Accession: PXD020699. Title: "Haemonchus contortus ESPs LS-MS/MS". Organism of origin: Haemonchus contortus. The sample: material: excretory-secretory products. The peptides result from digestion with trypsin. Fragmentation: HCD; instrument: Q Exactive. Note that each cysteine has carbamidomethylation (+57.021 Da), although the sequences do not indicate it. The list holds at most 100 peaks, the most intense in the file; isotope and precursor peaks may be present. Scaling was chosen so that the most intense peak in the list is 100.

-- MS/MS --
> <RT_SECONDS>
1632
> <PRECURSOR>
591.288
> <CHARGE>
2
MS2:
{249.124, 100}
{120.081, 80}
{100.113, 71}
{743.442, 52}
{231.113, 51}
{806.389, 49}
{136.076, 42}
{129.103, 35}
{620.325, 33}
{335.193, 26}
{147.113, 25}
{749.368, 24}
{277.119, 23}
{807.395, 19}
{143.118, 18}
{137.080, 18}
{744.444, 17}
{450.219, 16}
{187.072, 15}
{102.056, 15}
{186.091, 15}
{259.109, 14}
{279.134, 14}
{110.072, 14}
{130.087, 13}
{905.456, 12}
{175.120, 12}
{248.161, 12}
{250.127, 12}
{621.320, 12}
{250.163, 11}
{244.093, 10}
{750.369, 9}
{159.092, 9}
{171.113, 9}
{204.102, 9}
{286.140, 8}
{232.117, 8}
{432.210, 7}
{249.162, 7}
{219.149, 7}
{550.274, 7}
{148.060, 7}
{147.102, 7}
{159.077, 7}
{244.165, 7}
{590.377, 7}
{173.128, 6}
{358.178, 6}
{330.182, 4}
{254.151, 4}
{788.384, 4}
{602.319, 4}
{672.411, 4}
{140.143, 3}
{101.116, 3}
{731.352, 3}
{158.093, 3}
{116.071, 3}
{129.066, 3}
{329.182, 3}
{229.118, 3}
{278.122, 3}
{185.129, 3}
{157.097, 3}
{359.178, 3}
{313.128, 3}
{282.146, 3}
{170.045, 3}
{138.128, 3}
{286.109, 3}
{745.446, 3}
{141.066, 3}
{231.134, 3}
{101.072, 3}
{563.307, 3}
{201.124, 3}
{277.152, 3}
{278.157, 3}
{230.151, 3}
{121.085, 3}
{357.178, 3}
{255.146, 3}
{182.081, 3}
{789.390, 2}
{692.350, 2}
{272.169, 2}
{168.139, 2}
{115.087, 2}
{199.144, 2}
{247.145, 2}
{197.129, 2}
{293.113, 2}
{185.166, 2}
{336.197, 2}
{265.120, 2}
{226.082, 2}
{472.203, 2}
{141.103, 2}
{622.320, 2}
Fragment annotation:
* 102.056 = a1
* 120.081 = F immonium
* 121.085 = F immonium iso1
* 129.103 = y1-H2O
* 130.087 = y1-NH3
* 143.118 = int(GL-CO)
* 147.113 = y1
* 157.097 = int(VG)
* 159.077 = int(GE-CO)
* 171.113 = int(GL)
* 187.072 = int(GE)
* 201.124 = int(LD-CO)
* 219.149 = int(FV-CO)
* 226.082 = int(GEG-H2O)
* 229.118 = int(LD)
* 230.151 = y2-H2O
* 231.134 = y2-NH3
* 244.093 = int(GEG)
* 247.145 = int(FV)
* 248.161 = y2
* 249.124 = a2
* 250.127 = a2 iso1
* 259.109 = b2-H2O
* 277.119 = b2
* 278.122 = b2 iso1
* 286.140 = int(VGE)
* 335.193 = y3
* 336.197 = y3 iso1
* 357.178 = int(GEGL)
* 358.178 = b3-H2O
* 359.178 = b3-H2O iso1
* 432.210 = y4-H2O
* 450.219 = y4
* 563.307 = y5
* 602.319 = y6-H2O
* 620.325 = y6
* 731.352 = y7-H2O
* 749.368 = y7
* 750.369 = y7 iso1
* 788.384 = y8-H2O
* 789.390 = y8-H2O iso1
* 806.389 = y8
* 807.395 = y8 iso1
* 905.456 = y9
Plausible peptides:
- EFVGEGLDSTK (secure, 99%)
Theoretical neutral mass: 1180.5612 Da
Intensity explained: 57%
Backbone bonds with an ion: 9 of 10
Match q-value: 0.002
Protein: FABP domain-containing protein (A0A7I5EE33)
Measured neutral mass: 1180.561 Da
Stretches of unproven order: E1-F2